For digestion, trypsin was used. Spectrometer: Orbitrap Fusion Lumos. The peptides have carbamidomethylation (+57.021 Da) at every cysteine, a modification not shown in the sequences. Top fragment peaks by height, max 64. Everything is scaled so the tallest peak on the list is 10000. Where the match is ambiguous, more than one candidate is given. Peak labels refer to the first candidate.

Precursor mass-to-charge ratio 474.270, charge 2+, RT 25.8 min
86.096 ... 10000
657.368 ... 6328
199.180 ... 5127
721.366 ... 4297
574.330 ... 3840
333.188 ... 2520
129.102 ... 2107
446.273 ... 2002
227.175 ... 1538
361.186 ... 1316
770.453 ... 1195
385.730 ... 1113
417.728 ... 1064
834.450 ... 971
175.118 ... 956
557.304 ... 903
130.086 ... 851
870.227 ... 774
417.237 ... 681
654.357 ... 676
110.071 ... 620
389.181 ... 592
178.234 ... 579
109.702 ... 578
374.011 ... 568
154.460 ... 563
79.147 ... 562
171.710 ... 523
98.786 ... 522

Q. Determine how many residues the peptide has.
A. Number of residues: 8.

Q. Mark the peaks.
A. 86.096 imm L/I, 175.118 y1+, 199.180 a2+, 227.175 b2+, 333.188 y3+, 361.186 y6++, 385.730 y7-CH4SO++, 417.728 y7++, 446.273 y4+, 557.304 y5-NH3+, 574.330 y5+, 657.368 y6-CH4SO+, 721.366 y6+, 770.453 y7-CH4SO+, 834.450 y7+

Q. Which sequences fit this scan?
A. IIM[+15.9949]QLGTR
Reliability: 99%